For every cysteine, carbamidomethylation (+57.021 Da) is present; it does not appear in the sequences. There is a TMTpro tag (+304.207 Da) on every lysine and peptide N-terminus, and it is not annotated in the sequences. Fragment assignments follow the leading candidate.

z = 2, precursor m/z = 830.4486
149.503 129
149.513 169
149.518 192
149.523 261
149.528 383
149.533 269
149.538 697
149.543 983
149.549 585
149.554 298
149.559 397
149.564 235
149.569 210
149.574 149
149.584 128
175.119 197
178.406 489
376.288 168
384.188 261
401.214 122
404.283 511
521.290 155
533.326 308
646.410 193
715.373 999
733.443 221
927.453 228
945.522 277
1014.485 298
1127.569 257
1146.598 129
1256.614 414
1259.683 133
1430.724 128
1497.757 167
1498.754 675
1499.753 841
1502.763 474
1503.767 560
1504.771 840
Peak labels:
175.119: y1 +R
401.214: y3 +PE
715.373: y7
927.453: y9 +PD
1014.485: y10 +S
1127.569: y11 +I
1256.614: y12 +Q(+0.98)
404.283: b1 +V
533.326: b2 +Q(+0.98)
646.410: b3 +I
733.443: b4 +S
945.522: b6 +PD
1146.598: b9 +SGG
1259.683: b10 +L
384.188: y3-NH3
376.288: a1
Assignment: VQ(+0.98)ISPDSGGLPER 0.99
Formula: C65[13C]7H119N17[15N]2O25
Error: +1.6 ppm
Share of listed intensity explained: 33%
Bonds covered: 8 of 12
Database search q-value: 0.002
From protein: Far upstream element-binding protein 2 (KHSRP, Q92945)
Residues: 178-190
Organism: Homo sapiens
Order not shown by the fragments: P5-D6, S7-G9, P11-E12

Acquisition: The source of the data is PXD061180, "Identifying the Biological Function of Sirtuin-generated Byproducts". The sample comes from Homo sapiens. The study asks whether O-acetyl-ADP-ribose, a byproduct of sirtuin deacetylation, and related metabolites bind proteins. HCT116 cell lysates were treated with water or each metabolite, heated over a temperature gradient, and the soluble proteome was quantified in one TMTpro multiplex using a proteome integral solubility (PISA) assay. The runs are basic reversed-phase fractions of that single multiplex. Experimental condition: strain: HCT116; material: cell lysate; extract: soluble fraction after 48-58 °C heat gradient; multiplexed treatments: water control, O-acetyl-ADP-ribose, ADP-ribose, nicotinamide, NAD, AMP (1 mM each). Enzyme used for proteolysis: trypsin. Instrument: Orbitrap Fusion Lumos; fragmentation: HCD.